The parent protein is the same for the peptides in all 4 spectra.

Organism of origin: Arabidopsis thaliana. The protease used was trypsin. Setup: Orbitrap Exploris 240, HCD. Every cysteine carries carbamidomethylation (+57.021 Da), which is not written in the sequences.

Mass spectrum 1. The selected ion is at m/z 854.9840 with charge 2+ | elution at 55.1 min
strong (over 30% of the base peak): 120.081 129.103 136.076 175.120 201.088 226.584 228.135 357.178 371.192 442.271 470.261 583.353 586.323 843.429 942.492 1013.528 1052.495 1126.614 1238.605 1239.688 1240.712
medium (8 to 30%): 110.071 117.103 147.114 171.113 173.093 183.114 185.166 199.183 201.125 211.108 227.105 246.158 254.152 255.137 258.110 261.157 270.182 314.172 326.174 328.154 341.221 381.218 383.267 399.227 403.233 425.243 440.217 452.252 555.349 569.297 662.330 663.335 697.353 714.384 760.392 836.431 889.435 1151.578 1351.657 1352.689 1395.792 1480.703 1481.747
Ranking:
  AELGVIIAVEQPEVNK [confident, 99%]
Peak assignments: y5 = 586.323 | y9 = 1013.528 | y10 = 1126.614 | y11 = 1239.688 | b5 = 470.261 | internal-VEQ = 357.178 | b2 = 201.088 | y8 = 942.492 | a5 = 442.271 | b4 = 371.192 | y7 = 843.429 | y1-18 = 129.103 | b6 = 583.353 | internal-LGV = 270.182 | y6-17 = 697.353 | y2 = 261.157 | internal-EQ = 258.110 | y1 = 147.114 | b3 = 314.172 | a2 = 173.093 | a6 = 555.349 | y6 = 714.384 | internal-PEV = 326.174 | internal-LG = 171.113 | internal-ELGV = 399.227 | y13 = 1395.792 | internal-PEVN = 440.217 | y5-17 = 569.297 | internal-LGVI = 383.267 | b5-18 = 452.252 | internal-PE = 227.105

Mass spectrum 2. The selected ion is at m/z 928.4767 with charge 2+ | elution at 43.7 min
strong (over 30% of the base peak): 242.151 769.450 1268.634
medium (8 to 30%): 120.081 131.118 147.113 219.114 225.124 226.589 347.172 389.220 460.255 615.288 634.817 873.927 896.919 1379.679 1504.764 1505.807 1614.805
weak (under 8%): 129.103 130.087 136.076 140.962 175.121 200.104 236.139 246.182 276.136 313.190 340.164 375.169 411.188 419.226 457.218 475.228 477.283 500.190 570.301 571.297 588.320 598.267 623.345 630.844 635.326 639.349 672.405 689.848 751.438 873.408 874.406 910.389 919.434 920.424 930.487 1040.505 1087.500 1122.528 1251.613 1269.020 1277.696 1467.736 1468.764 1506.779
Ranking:
  IQFAQPNQCPPTDLVK [confident, 99%]
Peak assignments: y11 = 1268.634 | b2 = 242.151 | y7 = 769.450 | b3 = 389.220 | internal-QFA = 347.172 | b4 = 460.255 | y11^2 = 634.817 | y1 = 147.113 | b2-17 = 225.124 | Imm-F = 120.081 | internal-FA = 219.114 | y12-17 = 1379.679 | y14 = 1614.805 | y1-18 = 129.103 | y11-17 = 1251.613 | internal-AQ = 200.104 | y1-17 = 130.087 | internal-QPN = 340.164 | y2 = 246.182 | internal-PPTDLV = 623.345 | internal-PPTD = 411.188 | b5 = 588.320 | y13 = 1467.736 | y9-17 = 1040.505 | y6 = 672.405 | b5-18 = 570.301 | y7-18 = 751.438 | internal-QF = 276.136 | y12-18^2 = 689.848 | b9 = 1087.500 | b5-17 = 571.297

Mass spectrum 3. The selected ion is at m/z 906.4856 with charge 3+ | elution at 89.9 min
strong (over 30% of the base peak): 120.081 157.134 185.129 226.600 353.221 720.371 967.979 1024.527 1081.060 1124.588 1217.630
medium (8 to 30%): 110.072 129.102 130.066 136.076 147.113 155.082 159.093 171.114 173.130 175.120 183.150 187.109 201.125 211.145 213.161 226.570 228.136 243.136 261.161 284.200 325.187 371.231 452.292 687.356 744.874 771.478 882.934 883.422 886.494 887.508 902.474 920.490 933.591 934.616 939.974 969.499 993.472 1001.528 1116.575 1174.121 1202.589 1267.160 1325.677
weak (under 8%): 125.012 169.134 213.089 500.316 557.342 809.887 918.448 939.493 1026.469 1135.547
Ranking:
  ALVSVSLIGLFEDRTDDDLAAEVLR [confident, 99%]
Peak assignments: y20^2 = 1124.588 | y17^2 = 967.979 | a2 = 157.134 | b2 = 185.129 | Imm-F = 120.081 | y22^2 = 1217.630 | y18^2 = 1024.527 | b4-18 = 353.221 | y19^2 = 1081.060 | y1 = 175.120 | y21^2 = 1174.121 | b3 = 284.200 | y23^2 = 1267.160 | b4 = 371.231 | y8 = 886.494 | y15^2 = 882.934 | internal-LF = 261.161 | y7 = 771.478 | internal-VS = 187.109 | y12^2 = 687.356 | internal-LV = 213.161 | y9 = 1001.528 | internal-SL = 201.125 | y13^2 = 744.874 | b5-18 = 452.292 | internal-IG = 171.114 | internal-SL-28 = 173.130 | y10 = 1116.575 | b6 = 557.342

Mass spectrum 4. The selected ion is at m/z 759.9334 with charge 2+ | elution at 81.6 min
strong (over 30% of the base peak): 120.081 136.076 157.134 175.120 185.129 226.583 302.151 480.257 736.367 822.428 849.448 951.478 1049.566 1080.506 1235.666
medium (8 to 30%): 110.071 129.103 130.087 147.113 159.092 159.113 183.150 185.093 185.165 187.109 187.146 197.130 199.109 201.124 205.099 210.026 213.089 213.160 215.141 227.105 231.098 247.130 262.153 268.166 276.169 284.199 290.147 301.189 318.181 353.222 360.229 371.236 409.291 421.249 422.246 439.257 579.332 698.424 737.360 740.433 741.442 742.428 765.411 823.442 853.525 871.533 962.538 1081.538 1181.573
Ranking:
  ALVSVSLIGLFEDR [confident, 99%]
Peak assignments: Imm-F = 120.081 | y9 = 1049.566 | b2 = 185.129 | y1 = 175.120 | y6 = 736.367 | y11 = 1235.666 | y7 = 849.448 | a2 = 157.134 | b4-18 = 353.222 | y8 = 962.538 | b3 = 284.199 | internal-GLF = 318.181 | y2 = 290.147 | b4 = 371.236

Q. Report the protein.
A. FAD/NAD(P)-binding oxidoreductase family protein (F11F8_15, Q9SF45).

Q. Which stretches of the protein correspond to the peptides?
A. AELGVIIAVEQPEVNK (294-309), ALVSVSLIGLFEDR (374-387), ALVSVSLIGLFEDRTDDDLAAEVLR (374-398), IQFAQPNQCPPTDLVK (420-435).

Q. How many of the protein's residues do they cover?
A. Covered residues: 57/477 (12%).